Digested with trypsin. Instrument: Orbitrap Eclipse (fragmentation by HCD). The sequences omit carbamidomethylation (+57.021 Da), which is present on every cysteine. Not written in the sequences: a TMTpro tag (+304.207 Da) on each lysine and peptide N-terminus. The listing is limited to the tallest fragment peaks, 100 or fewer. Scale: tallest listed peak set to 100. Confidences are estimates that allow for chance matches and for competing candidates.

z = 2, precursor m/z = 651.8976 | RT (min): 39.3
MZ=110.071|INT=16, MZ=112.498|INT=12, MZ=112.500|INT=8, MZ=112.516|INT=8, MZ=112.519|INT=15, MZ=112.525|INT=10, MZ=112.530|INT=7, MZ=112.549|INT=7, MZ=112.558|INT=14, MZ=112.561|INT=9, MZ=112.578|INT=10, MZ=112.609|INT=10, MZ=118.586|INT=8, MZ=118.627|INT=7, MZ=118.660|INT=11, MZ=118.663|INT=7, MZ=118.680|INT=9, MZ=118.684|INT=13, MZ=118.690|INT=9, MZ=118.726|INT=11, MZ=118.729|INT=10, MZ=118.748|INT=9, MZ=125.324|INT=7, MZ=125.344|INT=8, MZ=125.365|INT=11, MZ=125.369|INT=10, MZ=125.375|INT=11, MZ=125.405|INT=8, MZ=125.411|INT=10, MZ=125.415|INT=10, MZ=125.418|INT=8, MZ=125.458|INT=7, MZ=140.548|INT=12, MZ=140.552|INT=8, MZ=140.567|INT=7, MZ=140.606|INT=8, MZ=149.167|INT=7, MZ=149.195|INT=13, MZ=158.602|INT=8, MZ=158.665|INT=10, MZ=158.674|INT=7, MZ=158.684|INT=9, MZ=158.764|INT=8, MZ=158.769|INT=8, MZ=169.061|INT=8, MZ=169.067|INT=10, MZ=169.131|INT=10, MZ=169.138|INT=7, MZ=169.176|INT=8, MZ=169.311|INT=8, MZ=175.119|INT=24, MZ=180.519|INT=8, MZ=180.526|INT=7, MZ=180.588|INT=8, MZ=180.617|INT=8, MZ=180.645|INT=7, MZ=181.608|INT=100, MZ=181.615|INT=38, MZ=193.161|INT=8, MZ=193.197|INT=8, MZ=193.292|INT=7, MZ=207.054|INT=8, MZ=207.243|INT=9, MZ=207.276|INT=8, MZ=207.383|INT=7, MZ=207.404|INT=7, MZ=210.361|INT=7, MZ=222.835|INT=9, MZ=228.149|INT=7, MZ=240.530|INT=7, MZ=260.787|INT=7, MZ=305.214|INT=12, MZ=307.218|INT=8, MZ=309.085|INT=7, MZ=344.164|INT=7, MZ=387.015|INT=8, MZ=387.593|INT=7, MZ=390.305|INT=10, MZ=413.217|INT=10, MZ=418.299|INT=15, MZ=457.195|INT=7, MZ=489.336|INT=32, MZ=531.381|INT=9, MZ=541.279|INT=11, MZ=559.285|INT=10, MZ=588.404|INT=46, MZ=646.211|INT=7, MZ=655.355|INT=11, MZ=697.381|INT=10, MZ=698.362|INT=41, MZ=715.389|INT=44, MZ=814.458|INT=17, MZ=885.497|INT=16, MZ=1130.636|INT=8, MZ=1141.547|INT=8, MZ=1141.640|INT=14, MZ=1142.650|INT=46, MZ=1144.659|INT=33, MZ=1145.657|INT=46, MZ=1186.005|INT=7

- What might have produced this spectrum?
    LAVPPFAQR, 90%

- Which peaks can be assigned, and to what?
  y1: 175.12
intact tag: 305.21
a1: 390.31
b1: 418.30
b2: 489.34
b3: 588.40
y6-NH3: 698.36
y6: 715.39
y7: 814.46
y8: 885.50

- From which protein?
  Protein TMEPAI (PMEPA1, Q969W9), residues 119 to 127.